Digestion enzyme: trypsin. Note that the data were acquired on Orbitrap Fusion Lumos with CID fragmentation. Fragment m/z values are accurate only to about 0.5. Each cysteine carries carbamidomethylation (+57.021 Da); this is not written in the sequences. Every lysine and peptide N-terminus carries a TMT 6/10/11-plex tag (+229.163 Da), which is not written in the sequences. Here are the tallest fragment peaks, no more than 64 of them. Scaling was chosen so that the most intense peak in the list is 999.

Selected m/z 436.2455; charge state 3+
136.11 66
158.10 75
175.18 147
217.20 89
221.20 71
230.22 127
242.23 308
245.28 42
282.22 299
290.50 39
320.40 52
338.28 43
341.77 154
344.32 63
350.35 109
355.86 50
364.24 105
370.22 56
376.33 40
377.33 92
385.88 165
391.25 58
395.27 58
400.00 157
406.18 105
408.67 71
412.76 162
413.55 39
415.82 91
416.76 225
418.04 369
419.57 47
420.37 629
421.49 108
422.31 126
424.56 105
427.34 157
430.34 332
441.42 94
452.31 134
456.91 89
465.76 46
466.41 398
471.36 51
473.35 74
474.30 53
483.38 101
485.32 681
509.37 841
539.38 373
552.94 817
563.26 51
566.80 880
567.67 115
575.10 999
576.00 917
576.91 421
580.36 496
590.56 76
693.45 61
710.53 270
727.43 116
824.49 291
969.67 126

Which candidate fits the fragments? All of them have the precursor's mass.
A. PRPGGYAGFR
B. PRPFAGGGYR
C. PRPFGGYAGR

B
b and y ions with a match: 10 for A, 18 for B and 12 for C.

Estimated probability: 99%
Identified fragments: Y immonium 136.11 | y1-NH3 158.10 | y1 175.18 | b2++ 242.23 | y2 338.28 | y7++ or b4++ 364.24 | y3-H2O 377.33 | y3 395.27 | b5++ 400.00 | y8++ 412.76 | parent-H2O+++ 430.34 | y4 452.31 | b7++ 456.91 | b2-NH3 466.41 | b2 483.38 | b8++ 485.32 | y5 509.37 | b9++ 566.80 | y6 580.36 | b4-NH3 710.53 | y7 or b4 727.43 | y8 824.49 | b8 969.67